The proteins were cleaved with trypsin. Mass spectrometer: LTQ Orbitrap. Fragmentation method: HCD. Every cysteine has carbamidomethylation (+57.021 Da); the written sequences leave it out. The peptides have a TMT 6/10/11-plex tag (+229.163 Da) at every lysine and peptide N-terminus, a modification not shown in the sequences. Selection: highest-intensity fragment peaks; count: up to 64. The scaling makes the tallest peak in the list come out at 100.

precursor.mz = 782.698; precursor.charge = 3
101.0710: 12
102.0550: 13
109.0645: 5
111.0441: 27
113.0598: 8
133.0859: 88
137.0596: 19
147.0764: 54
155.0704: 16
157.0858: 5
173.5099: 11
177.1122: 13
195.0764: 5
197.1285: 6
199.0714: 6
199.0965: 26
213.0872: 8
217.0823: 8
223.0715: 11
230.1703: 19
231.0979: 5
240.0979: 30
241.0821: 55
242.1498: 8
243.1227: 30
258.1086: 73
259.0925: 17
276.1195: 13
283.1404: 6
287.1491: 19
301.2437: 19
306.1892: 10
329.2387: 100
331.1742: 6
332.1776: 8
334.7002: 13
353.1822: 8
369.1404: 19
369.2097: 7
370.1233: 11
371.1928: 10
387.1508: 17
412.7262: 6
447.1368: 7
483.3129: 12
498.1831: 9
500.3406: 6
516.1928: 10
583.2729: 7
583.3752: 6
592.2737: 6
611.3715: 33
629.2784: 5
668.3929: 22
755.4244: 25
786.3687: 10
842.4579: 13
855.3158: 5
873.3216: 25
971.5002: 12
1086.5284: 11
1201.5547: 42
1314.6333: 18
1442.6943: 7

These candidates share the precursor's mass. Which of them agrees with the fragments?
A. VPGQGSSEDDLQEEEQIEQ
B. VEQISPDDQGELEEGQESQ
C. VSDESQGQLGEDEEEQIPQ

VPGQGSSEDDLQEEEQIEQ, labeled A.

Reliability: confident, 99%
Fragment matches: 101.07 -> imm. Q | 102.06 -> imm. E | 147.08 -> y1+ | 199.07 -> internal SE-H2O | 217.08 -> internal SE | 230.17 -> tag ion | 242.15 -> internal LQ | 258.11 -> y2-H2O+ | 259.09 -> y2-NH3+ | 276.12 -> y2+ | 283.14 -> internal PGQ | 301.24 -> a1+ | 329.24 -> b1+ | 369.14 -> internal QEE-H2O | 371.19 -> y3-H2O+ | 387.15 -> internal QEE | 447.14 -> internal SEDD | 483.31 -> b3+ | 516.19 -> internal QEEE | 583.38 -> a4+ | 611.37 -> b4+ | 629.28 -> y5-NH3+ | 668.39 -> b5+ | 755.42 -> b6+ | 842.46 -> b7+ | 971.50 -> b8+ | 1086.53 -> b9+ | 1201.55 -> b10+ | 1314.63 -> b11+ | 1442.69 -> b12+